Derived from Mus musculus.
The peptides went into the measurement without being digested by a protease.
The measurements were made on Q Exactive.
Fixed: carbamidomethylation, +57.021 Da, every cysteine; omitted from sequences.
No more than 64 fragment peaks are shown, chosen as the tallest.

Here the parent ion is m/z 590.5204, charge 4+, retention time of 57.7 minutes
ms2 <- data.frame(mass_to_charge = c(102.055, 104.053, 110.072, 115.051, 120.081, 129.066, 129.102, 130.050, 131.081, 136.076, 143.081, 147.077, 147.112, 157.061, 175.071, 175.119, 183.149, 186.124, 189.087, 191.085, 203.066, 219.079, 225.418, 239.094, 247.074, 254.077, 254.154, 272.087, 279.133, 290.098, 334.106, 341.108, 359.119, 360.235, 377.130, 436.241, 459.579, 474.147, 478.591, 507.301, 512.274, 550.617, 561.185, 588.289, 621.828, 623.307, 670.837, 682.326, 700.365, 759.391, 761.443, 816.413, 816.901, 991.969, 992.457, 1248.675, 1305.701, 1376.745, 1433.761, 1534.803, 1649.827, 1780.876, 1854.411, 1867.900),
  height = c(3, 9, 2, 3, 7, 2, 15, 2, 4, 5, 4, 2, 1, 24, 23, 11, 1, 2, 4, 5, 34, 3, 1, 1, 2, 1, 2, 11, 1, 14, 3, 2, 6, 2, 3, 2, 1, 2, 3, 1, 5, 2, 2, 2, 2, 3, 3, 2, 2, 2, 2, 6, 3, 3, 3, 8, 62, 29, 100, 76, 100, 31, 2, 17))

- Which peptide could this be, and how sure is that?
  SDSSDSMDTGAGSIREAGGAFGKR [confident, 99%]

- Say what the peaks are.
  immonium E 102.06, immonium M 104.05, internal GG 115.05, immonium F 120.08, internal GA 129.07, a2 175.07, y1 175.12, internal GK 186.12, internal SM-CO 191.09, b2 203.07, internal SM 219.08, internal MD 247.07, y4 2+ 254.15, b3-H2O 272.09, b3 290.10, internal DSM 334.11, b4-H2O 359.12, y3 360.24, b4 377.13, y14 3+ 459.58, b5-H2O 474.15, y15 3+ 478.59, y4 507.30, y16 3+ 512.27, y17 3+ 550.62, y19 3+ 623.31, y16-NH3 2+ 759.39, y17-H2O 2+ 816.41, y17-NH3 2+ 816.90, y20 2+ 991.97, y12 1248.68, y13 1305.70, y14 1376.75, y15 1433.76, y16 1534.80, y17 1649.83, y18 1780.88, y19 1867.90

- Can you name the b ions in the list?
  b2, b3 and b4.